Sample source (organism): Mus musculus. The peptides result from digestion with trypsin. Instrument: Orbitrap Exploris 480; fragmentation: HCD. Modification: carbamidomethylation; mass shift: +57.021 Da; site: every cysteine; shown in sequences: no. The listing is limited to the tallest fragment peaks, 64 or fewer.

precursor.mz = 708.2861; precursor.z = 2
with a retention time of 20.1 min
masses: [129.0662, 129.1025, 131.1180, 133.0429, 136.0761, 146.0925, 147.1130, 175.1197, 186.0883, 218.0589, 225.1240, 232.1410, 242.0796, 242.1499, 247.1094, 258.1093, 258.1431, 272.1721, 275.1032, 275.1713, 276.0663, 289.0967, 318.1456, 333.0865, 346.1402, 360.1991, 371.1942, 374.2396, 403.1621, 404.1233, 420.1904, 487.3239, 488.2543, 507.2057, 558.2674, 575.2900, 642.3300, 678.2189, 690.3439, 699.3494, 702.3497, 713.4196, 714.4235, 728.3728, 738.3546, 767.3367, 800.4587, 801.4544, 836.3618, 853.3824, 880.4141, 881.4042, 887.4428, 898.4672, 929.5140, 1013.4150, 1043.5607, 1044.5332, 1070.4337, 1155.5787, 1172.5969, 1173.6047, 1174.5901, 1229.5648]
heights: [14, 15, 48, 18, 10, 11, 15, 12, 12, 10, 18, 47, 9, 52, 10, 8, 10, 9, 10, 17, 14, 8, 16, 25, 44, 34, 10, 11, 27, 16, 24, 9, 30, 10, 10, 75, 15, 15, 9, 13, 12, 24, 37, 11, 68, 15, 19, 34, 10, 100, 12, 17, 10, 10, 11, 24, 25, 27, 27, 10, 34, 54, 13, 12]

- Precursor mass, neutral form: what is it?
  From (m/z − 1.00728) × 2 we get 1414.558 Da.

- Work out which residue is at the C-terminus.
  R, arginine.

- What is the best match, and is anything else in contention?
  [-17.0265]-QYAGCDYSQQGR
Reliability: near certain, 99%
Competing matches: -

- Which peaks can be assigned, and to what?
  y7 (853.3824); y5 (575.2900); y6 (738.3546); y2 (232.1410); b3 (346.1402); y3 (360.1991); y4 (488.2543); b4 (403.1621); y9 (1070.4337); int. GCD (333.0865); y8 (1013.4150); imm(C(cam)) (133.0429); int. AGCD (404.1233); a3 (318.1456); b6 (678.2189); int. AG (129.0662); int. CD (276.0663); int. QG (186.0883); y1 (175.1197); y5-NH3 (558.2674); int. GC (218.0589); imm(Y) (136.0761); a2 (247.1094); y7-NH3 (836.3618); b2 (275.1032); y8(2+) (507.2057); int. AGC (289.0967)
Probable co-eluting peptide: LQENQSPELVQK, charge 2, m/z 706.88; its peaks: y1 (147.1130); b2 (242.1499); y2 (275.1713); b3 (371.1942); y3 (374.2396); y4 (487.3239); y6 (713.4196)